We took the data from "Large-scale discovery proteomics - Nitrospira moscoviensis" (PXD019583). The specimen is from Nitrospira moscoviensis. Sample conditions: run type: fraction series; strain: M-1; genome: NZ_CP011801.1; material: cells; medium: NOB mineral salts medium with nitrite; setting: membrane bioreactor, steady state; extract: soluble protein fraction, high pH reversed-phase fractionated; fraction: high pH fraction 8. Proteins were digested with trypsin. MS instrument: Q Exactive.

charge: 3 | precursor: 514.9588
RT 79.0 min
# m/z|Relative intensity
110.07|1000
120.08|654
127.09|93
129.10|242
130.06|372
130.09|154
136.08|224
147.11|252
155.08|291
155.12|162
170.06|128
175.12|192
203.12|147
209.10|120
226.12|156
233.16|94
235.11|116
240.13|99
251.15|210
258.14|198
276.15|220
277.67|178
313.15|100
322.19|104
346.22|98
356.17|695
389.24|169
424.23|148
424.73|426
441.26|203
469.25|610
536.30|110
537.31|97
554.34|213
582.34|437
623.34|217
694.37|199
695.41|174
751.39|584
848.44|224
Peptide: FAHLLLPGASFLEK 99%
Elemental formula: C75H115N17O18 | Calculated monoisotopic mass: 1541.8606 Da | Mass error: -3.9 ppm | Share of listed intensity explained: 79% | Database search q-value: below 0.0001 | Neutral mass: 1541.855 Da
Annotation: 110.07 immonium H, 356.17 b(3), 120.08 immonium F, 469.25 b(4), 751.39 y(7), 582.34 b(5), 424.73 y(8) 2+, 155.08 internal PG, 147.11 y(1), 129.10 y(1)-H2O, 848.44 y(8), 276.15 y(2), 623.34 y(5), 554.34 a(5), 251.15 internal HL, 441.26 a(4), 694.37 y(6), 258.14 y(2)-H2O, 389.24 y(3), 226.12 internal PGA, 130.09 y(1)-NH3, 209.10 internal AH, 235.11 internal SF, 536.30 y(4), 322.19 internal AHL, 313.15 internal PGAS, 127.09 internal PG-CO